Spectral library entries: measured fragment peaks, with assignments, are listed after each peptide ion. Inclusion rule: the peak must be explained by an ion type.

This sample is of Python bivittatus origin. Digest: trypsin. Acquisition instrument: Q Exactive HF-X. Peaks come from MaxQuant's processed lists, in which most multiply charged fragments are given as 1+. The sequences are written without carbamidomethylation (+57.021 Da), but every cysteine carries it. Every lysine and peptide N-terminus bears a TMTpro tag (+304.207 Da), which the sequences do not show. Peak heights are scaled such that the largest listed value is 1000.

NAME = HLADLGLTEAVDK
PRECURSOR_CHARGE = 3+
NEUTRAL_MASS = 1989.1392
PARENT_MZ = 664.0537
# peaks
911.527: I = 1000 (b6)
741.421: I = 792 (b4)
566.347: I = 405 (y2)
1107.648: I = 295 (b8-H2O)
451.320: I = 257 (y1)
854.505: I = 204 (b5)
442.273: I = 198 (b1)
736.453: I = 160 (y4)
626.394: I = 158 (b3)
555.358: I = 154 (b2)
1024.611: I = 141 (b7)
826.510: I = 104 (a5)
302.135: I = 69 (TEA internal)
865.496: I = 69 (y5)
231.098: I = 66 (TE internal)
305.214: I = 54 (tag ion)
1125.659: I = 50 (b8)
1254.701: I = 38 (b9)
893.517: I = 35 (b6-H2O)
143.118: I = 31 (LG-CO internal)
110.072: I = 31 (imm. H)
254.150: I = 29 (GLT-H2O internal)
966.544: I = 27 (y6)
527.363: I = 24 (a2)
221.640: I = 22 (b1++)
414.279: I = 22 (a1)
203.103: I = 21 (TE-CO internal)
847.483: I = 19 (y5-H2O)
286.140: I = 19 (DLG internal)
215.139: I = 16 (LT internal)
300.156: I = 16 (LAD internal)
201.087: I = 15 (EA internal)
272.160: I = 15 (GLT internal)
171.113: I = 15 (LG internal)
213.087: I = 14 (TE-H2O internal)
357.177: I = 12 (ADLG internal)
197.128: I = 12 (LT-H2O internal)
996.615: I = 11 (a7)
//
Match probability: 0.99

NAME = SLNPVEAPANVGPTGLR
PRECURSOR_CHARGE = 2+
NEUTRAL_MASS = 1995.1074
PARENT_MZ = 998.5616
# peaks
1996.113: I = 1000 (precursor)
1377.749: I = 395 (y14)
619.374: I = 334 (b3)
1052.585: I = 206 (y11)
981.548: I = 196 (y10)
392.246: I = 165 (b1)
1491.791: I = 121 (y15)
944.537: I = 111 (b6)
1181.627: I = 104 (y12)
505.331: I = 101 (b2)
1015.574: I = 94 (b7)
1604.876: I = 66 (y16)
815.495: I = 59 (b5)
305.214: I = 52 (tag ion)
591.379: I = 49 (a3)
175.119: I = 45 (y1)
600.346: I = 43 (y6)
1280.697: I = 33 (y13)
477.336: I = 32 (a2)
583.320: I = 29 (y6-NH3)
716.426: I = 26 (b4)
364.251: I = 22 (a1)
699.415: I = 22 (y7)
787.500: I = 22 (a5)
487.320: I = 22 (b2-H2O)
1474.766: I = 21 (y15-NH3)
964.522: I = 19 (y10-NH3)
543.325: I = 19 (y5)
1360.726: I = 16 (y14-NH3)
1396.778: I = 16 (b11)
813.458: I = 16 (y8)
916.543: I = 14 (a6)
1297.707: I = 13 (b10)
1035.558: I = 12 (y11-NH3)
526.299: I = 10 (y5-NH3)
//
Match probability: 0.99